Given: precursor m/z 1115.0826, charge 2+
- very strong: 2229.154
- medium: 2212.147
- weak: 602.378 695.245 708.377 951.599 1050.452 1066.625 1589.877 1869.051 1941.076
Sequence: EC[+57.0215]ANGYLELLDHVLLTLQK
P(correct): 90%
Mods: carbamidomethylation on C2; Calculated mass: 2228.1511 Da; Error: -0.2 ppm; Explained intensity: 85%; Bond coverage: 5 of 18; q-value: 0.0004; Protein: Talin-1 (Tln1, P26039); Protein positions: 2242-2260
Fragment ions: parent = 2229.154, y_8 = 951.599, b_9 = 1050.452, b_6 = 695.245, y_9 = 1066.625, y_16 = 1869.051

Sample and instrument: The sample originates from Mus musculus. Experimental condition: treatment: proximity-dependent biotinylation of Lima1 interactors; extract: anti-biotin antibody enrichment of biotinylated peptides. The proteins underwent trypsin digestion. MS instrument: timsTOF Pro. Fragments with a clear isotope pattern were recalculated as singly charged ions.